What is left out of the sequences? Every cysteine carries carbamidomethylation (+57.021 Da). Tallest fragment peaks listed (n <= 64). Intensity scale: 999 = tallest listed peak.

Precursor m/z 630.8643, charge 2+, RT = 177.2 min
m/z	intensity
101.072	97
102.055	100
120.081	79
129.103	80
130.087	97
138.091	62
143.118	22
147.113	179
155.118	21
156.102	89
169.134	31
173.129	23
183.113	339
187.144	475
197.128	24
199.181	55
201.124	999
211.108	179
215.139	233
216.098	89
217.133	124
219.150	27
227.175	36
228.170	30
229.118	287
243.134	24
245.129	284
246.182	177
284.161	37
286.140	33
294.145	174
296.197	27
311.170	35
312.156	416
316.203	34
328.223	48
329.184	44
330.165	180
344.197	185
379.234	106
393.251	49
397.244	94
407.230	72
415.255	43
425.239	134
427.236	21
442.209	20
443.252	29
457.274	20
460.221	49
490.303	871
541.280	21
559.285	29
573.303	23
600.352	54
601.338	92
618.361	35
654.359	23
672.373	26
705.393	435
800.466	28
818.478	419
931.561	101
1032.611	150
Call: EVTLLSQPFVK, probability 0.99
Modified residues: none
Elemental formula: C59H97N13O17
Monoisotopic mass: 1259.7125 Da
Bonds covered: 9 of 10
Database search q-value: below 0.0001
Source protein: Elongation factor Ts (tsf, Q7WJ93)
Location: 234-244
Taxon: Bordetella bronchiseptica
Order taken from the database: E1-V2
Peak labels:
ion	m/z
a2	201.12
y4	490.30
internal TL-CO	187.14
y6	705.39
y7	818.48
b3-H2O	312.16
b2	229.12
internal PF	245.13
internal TL	215.14
y6-H2O++	344.20
b3	330.17
y1	147.11
b2-H2O	211.11
y2	246.18
y9	1032.61
b4-H2O	425.24
internal PF-CO	217.13
y8	931.56
a1	102.06
Imm-Q	101.07
y1-NH3	130.09
y5-NH3	601.34
internal SQ	216.10
y1-H2O	129.10
Imm-F	120.08
internal LL-CO	199.18
y3	393.25
internal SQPF	460.22
internal TLL	328.22
internal LSQ	329.18
a4	415.26
internal LL	227.18
internal LSQ-H2O	311.17
y5	618.36
y2-H2O	228.17
b4	443.25
y7-H2O	800.47
internal TL-H2O	197.13

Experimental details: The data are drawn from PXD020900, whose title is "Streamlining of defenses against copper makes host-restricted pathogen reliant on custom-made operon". Origin (species): Bordetella bronchiseptica. Recorded for this sample: material: cells; medium: Stainer-Scholte medium. Proteins were digested with trypsin. The peptides were measured on Q Exactive.